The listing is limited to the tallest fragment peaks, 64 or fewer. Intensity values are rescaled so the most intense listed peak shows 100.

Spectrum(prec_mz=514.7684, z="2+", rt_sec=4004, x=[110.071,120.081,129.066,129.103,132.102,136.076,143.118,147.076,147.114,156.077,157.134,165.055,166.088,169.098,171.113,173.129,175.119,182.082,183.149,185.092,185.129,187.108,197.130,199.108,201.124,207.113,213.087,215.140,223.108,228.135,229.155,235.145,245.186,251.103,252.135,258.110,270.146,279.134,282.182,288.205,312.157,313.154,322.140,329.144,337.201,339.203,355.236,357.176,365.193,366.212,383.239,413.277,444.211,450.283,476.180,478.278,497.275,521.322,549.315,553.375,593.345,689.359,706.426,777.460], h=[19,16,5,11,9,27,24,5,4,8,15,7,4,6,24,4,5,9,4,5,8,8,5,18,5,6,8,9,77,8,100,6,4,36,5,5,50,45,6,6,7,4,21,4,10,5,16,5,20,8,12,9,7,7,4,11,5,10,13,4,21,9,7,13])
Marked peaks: 132.102 y1 +L; 229.155 y2 +P; 171.113 b2 +AV; 228.135 b3 +G; 357.176 b4 +E; 444.211 b5 +S; 339.203 y3-H2O; 143.118 a2
Top hit: AVGESVEQPL (prob. 0.99)
PTMs: none
Theoretical neutral mass: 1027.5186 Da
Precursor error: +3.6 ppm
Share of listed intensity explained: 21%
Backbone bonds with an ion: 6 of 9
Taxon: Danio rerio

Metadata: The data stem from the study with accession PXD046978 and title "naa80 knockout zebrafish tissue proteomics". The origin of the sample is Danio rerio. Tissue lysis in NP-40 buffer, reduction/alkylation, protein aggregation capture on magnetic beads, trypsin/LysC digestion, C18 desalting; nanoLC 50 cm C18, 195 min gradient, Orbitrap Exploris 480 DDA Top15 HCD. Experimental condition: material: gut; genotype: wild type. The peptides result from digestion with trypsin. For these measurements the instrument was Orbitrap Exploris 480 and fragmentation was done by HCD.